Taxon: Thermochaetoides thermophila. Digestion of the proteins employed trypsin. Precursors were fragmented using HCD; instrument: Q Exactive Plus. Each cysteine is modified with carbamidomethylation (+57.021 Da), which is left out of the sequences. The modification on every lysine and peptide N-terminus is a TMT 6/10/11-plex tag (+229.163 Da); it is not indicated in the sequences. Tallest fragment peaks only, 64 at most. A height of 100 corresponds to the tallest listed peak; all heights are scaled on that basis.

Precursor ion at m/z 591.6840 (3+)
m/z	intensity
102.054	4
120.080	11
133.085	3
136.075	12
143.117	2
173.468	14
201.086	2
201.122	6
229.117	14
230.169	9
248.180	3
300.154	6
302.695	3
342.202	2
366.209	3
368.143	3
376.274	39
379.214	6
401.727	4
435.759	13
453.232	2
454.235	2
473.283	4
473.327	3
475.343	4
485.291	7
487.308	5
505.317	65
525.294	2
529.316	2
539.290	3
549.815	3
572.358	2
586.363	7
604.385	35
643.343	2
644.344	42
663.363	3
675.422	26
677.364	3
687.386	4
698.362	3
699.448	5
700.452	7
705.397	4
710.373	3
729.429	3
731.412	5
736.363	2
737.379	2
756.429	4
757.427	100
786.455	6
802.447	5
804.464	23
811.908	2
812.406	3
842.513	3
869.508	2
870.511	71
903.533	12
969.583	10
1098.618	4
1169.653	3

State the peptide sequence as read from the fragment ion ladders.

The precursor at m/z 591.6840 with charge 3+ has a neutral mass of 1772.030 Da.

In the y series, reading runs from the C-terminus and begins at water plus a proton (19.018):
y1 376.274: +357.256 = K(+229.16)
y2 505.317: +129.043 = E
y3 604.385: +99.068 = V
y4 675.422: +71.037 = A
y5 804.464: +129.042 = a gap consistent with E
y6 903.533: +99.069 = V
MH+ exceeds the last y ion by 869.50, corresponding to a gap (residues unknown)

b ions in order from the N-terminus, measured from a proton (1.007):
b? 529.316: +528.309 = a gap that could be L/I + W, after taking off the terminal +229.16
b? 644.344: +115.028 = D
b? 757.427: +113.083 = L/I
b? 870.511: +113.084 = L/I
b? 969.583: +99.072 = V
b? 1098.618: +129.035 = a gap consistent with E
b? 1169.653: +71.035 = A
Difference between MH+ less water and the last b ion: 585.37 = a gap (residues unknown)

What the steps support is <528.309>DLLV<129.035>AVEK; they leave the rest open. L stands for leucine or isoleucine, which have the same mass.

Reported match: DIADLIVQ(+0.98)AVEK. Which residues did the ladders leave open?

(+229.16)-DIA weighs 528.311, for the gap of 528.309.
Q(+0.98) weighs 129.043, for the gap of 129.035.
Peptide mass: 1772.034 Da (calculated).

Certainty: 99%
Marked peaks:
ion	m/z
E immonium	102.054
internal-Q(+0.98)A	201.086
internal-DL-CO	201.122
internal-DL	229.117
intact tag	230.169
internal-IAD	300.154
y3^2	302.695
internal-DLI	342.202
y1	376.274
y2-H2O	487.308
y2	505.317
b3	529.316
y3	604.385
b4	644.344
y4	675.422
a5	729.429
b5	757.427
y5-H2O	786.455
y5	804.464
a6	842.513
b6	870.511
y6	903.533
b7	969.583
b8	1098.618
b9	1169.653